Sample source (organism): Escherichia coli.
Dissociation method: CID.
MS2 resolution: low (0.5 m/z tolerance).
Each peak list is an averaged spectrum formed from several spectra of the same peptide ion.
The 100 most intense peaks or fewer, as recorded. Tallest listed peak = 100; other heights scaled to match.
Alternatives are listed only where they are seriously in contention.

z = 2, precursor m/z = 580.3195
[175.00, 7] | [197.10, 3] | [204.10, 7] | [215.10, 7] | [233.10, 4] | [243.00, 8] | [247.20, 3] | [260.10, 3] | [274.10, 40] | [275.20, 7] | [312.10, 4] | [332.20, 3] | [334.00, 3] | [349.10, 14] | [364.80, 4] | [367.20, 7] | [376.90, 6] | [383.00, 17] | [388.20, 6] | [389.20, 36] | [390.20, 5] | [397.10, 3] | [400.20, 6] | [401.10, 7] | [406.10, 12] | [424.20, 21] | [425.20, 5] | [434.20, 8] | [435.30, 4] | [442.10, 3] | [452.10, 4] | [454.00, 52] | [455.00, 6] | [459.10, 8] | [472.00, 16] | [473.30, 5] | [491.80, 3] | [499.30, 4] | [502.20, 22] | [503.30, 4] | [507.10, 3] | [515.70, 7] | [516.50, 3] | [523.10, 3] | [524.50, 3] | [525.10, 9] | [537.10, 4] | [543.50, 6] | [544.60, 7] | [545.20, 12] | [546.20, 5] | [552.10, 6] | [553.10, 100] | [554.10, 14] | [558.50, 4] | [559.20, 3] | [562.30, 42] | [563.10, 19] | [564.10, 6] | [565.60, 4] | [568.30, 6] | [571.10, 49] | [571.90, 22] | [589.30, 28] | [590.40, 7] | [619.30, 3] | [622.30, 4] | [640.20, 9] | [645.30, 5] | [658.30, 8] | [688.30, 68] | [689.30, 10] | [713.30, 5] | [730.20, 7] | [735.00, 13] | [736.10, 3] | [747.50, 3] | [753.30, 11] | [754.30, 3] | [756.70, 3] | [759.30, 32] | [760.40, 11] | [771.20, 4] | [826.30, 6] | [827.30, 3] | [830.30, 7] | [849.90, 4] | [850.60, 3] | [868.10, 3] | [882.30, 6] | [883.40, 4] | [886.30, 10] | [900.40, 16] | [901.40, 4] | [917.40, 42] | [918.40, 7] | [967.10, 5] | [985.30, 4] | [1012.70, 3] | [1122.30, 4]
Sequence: EISAAVSIDVR (confidence 0.99)
Formula: C49H86N14O18 | Explained intensity: 44% | Bond coverage: 9 of 10 | Stretches of unproven order: E1-I2
Fragment matches:
175.00 → y1
274.10 → y2
389.20 → y3
502.20 → y4
589.30 → y5
688.30 → y6
759.30 → y7
830.30 → y8
917.40 → y9
243.00 → b2
401.10 → b4
658.30 → b7
886.30 → b9
900.40 → y9-17
312.10 → b3-18
383.00 → b4-18
640.20 → b7-18
753.30 → b8-18
215.10 → a2
571.10 → p-18(2+)
390.20 → y3 isotope
503.30 → y4 isotope
590.40 → y5 isotope
689.30 → y6 isotope
754.30 → b8-18 isotope
760.40 → y7 isotope
901.40 → y9-17 isotope
918.40 → y9 isotope